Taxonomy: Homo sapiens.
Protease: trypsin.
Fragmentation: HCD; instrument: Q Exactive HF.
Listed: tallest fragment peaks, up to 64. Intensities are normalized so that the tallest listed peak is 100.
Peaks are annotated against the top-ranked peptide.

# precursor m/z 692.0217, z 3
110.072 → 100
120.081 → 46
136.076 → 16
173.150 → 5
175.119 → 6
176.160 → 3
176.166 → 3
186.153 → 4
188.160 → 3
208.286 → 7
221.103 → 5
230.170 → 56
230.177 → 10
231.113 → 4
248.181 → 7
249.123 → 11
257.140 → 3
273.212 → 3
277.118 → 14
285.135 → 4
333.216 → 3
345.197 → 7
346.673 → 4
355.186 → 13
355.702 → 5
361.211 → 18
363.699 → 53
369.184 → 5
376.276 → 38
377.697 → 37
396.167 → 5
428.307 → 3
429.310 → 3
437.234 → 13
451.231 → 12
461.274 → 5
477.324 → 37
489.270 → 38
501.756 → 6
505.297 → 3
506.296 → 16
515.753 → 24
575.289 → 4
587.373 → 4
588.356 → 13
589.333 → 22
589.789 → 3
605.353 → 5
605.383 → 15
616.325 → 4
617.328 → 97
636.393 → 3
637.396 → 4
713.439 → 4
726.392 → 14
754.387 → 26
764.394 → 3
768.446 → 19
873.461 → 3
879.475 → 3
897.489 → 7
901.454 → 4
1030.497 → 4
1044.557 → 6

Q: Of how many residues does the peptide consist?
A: 12 amino acid residues.

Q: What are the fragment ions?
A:
376.28 → y1 +K[TMT6plex]
477.32 → y2 +T
605.38 → y3 +Q
768.45 → y4 +Y
897.49 → y5 +E
1044.56 → y6 +F
361.21 → b1 +[TMT6plex]-M
489.27 → b2 +Q
617.33 → b3 +Q
754.39 → b4 +H
377.70 → b4^2
901.45 → b5 +F
451.23 → b5^2
1030.50 → b6 +E
515.75 → b6^2
587.37 → y3-H2O
588.36 → y3-NH3
879.48 → y5-H2O
369.18 → b4-NH3^2
333.22 → a1
461.27 → a2
589.33 → a3
726.39 → a4
873.46 → a5
249.12 → internal FE-CO
257.14 → internal HF-CO
277.12 → internal FE
285.14 → internal HF
110.07 → immonium H
120.08 → immonium F
136.08 → immonium Y
230.17 → whole tag

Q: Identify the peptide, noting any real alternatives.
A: [TMT6plex]-MQQHFEFEYQTK[TMT6plex]
Conf.: confident

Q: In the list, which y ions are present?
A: y1, y2, y3, y4, y5 and y6.

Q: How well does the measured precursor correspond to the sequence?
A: Error +1.8 ppm vs. calculated m/z 692.0205.

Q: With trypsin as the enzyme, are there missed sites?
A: No missed sites.

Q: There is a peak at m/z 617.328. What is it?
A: Assignment for m/z 617.328: b3, i.e. the first 3 residues (MQQ), charge 1+.